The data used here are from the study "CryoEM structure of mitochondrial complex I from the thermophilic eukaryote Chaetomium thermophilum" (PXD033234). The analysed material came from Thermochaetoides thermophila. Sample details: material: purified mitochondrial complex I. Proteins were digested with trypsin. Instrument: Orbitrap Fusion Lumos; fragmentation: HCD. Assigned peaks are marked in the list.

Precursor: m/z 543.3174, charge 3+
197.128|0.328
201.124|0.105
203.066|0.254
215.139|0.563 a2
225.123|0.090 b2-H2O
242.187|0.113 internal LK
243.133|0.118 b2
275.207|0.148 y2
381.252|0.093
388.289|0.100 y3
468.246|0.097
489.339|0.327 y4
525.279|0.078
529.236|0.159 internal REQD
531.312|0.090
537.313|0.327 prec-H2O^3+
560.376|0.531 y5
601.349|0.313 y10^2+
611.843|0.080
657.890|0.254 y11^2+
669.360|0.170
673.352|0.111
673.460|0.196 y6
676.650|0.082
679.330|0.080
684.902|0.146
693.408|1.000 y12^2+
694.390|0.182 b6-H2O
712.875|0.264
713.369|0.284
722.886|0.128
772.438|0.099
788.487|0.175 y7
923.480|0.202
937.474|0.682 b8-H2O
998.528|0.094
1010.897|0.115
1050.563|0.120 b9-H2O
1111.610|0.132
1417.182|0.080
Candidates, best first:
1. ELALREQDLATLKK: very strong
PTMs: none
Intensity explained: 63%
Backbone bonds with an ion: 9 of 13